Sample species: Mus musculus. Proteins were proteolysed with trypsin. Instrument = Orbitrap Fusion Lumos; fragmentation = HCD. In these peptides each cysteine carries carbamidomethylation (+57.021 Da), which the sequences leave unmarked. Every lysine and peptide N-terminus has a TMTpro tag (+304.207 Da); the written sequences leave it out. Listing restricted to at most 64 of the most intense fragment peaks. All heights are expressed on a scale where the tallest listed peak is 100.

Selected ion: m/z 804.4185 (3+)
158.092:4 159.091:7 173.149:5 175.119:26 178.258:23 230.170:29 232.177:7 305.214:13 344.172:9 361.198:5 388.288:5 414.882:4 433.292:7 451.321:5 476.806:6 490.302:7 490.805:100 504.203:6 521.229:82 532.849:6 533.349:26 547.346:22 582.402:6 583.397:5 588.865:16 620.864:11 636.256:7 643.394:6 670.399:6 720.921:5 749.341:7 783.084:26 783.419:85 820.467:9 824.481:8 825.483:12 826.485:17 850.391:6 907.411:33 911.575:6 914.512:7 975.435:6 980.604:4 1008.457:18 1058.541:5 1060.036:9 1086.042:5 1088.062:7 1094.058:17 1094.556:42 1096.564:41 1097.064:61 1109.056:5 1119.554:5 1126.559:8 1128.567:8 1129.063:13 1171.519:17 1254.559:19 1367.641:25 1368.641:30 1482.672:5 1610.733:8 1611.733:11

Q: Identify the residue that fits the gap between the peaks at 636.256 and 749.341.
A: The gap equals 113.085 and corresponds to leucine or isoleucine (L/I), which has a residue mass of 113.084.

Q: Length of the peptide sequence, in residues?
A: 15 residues long.

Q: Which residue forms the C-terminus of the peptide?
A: Arginine (R).

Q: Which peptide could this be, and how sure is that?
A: KGADIM(ox)YTGTLDCWR (very strong, 99%)

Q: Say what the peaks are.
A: 175.119 y1 | 361.198 y2 | 521.229 y3 | 636.256 y4 | 749.341 y5 | 850.391 y6 | 907.411 y7 | 1008.457 y8 | 1171.519 y9 | 433.292 b3++ | 980.604 b4 | 490.805 b4++ | 547.346 b5++ | 620.864 b6++ | 158.092 y1-NH3 | 344.172 y2-NH3 | 504.203 y3-NH3 | 1254.559 y10-CH4SO | 1367.641 y11-CH4SO | 1482.672 y12-CH4SO | 1610.733 y14-CH4SO | 783.084 precursor-CH4SO+++ | 159.091 Imm-W | 305.214 cleaved tag | 1368.641 y11-CH4SO isotope | 1611.733 y14-CH4SO isotope

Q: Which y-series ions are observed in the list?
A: y1, y2, y3, y4, y5, y6, y7, y8 and y9.

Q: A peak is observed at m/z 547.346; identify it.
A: The m/z 547.346 peak is b5++, meaning the first 5 residues (KGADI), charge 2+.

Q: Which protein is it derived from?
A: ADP/ATP translocase 1 (Slc25a4, P48962), residues 245 to 259.